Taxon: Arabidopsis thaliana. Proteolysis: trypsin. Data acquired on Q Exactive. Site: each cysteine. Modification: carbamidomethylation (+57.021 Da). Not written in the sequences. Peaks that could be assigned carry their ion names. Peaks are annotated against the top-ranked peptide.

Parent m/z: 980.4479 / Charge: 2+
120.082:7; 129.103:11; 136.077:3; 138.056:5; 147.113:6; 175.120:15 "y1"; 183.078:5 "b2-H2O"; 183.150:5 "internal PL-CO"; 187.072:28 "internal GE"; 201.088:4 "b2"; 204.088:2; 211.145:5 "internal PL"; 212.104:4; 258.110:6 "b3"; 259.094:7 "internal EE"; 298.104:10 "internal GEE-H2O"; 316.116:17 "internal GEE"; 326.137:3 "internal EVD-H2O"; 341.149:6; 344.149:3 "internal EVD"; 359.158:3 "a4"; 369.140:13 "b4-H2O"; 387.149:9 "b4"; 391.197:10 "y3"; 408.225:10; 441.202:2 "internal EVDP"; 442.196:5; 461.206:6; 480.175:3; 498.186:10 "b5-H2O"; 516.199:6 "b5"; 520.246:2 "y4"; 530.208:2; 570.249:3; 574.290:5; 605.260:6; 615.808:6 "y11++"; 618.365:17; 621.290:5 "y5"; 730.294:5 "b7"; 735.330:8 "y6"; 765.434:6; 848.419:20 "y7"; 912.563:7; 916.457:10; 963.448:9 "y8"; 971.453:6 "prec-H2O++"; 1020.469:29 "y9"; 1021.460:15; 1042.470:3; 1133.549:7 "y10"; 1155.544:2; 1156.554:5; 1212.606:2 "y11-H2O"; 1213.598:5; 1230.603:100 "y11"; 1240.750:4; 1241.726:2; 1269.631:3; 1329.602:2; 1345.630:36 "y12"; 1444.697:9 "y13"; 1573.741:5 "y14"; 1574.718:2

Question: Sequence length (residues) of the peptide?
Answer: 18 amino acid residues.

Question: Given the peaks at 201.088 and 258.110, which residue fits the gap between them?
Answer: They sit 57.022 apart, and that matches glycine (G) (residue mass 57.021).

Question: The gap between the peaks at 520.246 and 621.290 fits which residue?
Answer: The residue matching the gap of 101.044 is threonine (T), residue mass 101.048.

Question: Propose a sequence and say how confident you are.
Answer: EAGEEVDPLGDLNTESER
Match probability: 0.99

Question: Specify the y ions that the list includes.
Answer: y1, y3, y4, y5, y6, y7, y8, y9, y10, y11, y12, y13 and y14.

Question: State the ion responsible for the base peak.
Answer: m/z 1230.603: y11, the last 11 residues (PLGDLNTESER), charge 1+.